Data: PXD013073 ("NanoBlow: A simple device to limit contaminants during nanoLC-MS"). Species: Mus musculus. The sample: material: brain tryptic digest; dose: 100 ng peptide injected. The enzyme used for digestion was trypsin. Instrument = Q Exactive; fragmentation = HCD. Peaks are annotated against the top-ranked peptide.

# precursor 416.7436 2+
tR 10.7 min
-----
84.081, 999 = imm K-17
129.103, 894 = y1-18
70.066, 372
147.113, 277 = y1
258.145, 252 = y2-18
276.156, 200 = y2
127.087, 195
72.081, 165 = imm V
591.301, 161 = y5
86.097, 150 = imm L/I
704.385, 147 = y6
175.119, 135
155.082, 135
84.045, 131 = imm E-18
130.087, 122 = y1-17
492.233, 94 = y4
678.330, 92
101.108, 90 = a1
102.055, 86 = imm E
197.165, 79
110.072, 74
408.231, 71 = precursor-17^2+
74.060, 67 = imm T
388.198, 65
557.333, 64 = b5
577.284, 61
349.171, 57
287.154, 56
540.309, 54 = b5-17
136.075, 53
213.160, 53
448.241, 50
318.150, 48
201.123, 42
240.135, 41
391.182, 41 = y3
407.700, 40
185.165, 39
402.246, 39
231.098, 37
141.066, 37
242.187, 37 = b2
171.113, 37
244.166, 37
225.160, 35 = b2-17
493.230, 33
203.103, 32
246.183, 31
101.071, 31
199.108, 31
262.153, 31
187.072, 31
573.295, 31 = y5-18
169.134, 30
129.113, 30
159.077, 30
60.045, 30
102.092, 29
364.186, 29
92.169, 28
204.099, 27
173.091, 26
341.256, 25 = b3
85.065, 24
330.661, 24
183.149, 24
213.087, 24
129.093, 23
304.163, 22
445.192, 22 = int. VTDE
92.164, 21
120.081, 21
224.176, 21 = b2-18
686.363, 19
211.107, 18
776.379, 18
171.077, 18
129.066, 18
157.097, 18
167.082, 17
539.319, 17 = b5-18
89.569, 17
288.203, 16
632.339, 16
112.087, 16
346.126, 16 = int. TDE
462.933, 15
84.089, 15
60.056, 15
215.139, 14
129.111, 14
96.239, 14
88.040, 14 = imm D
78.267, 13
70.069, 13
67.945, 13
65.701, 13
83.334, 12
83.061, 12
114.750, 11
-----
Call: KLVTDEK
Posterior probability: 0.99
Other contenders: none
PTMs: none
Error: +3.0 ppm
Bonds covered: 6 of 6
Protein match: Low molecular weight phosphotyrosine protein phosphatase (Acp1, Q9D358)
Organism: Mus musculus
Measured neutral mass: 831.473 Da